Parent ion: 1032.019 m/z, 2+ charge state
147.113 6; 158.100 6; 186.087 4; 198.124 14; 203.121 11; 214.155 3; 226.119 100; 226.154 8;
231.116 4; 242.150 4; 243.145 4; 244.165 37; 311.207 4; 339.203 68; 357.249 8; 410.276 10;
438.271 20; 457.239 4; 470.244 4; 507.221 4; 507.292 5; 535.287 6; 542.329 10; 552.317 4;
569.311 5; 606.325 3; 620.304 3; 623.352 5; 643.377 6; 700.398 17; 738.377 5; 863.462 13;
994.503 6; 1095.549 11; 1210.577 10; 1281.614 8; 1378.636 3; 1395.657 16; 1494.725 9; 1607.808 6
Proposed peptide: MVPQLVNADTMYGTGQLPK [99%]
Elemental formula: C90H147N23O28S2; Calculated monoisotopic mass: 2062.0227 Da; Intensity explained: 61%; Cleavages seen: 15 of 18; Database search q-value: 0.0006; Organism: Staphylococcus aureus; Precursor neutral mass: 2062.023 Da; Residues the ladder does not order: M1-V2, P3-Q4, G15-Q16
Marked peaks: y1 147.113, a2 203.121, y2-H2O 226.154, b2 231.116, y2 244.165, int PQL 339.203, y3 357.249, int VPQL 438.271, y5 542.329, int PQLVN 552.317, b5 569.311, int PQLVNA 623.352, y6 643.377, y7 700.398, y8 863.462, y9 994.503, y10 1095.549, y11 1210.577, y12 1281.614, y13-NH3 1378.636, y13 1395.657, y14 1494.725, y15 1607.808

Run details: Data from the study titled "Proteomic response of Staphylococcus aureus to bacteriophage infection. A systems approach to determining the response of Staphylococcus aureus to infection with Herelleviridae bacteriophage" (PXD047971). The biological material was derived from Staphylococcus aureus. Sample conditions: strain: SA191REV (sequence type 239); material: cells; medium: LB. enzyme=trypsin. Instrument | Q Exactive HF.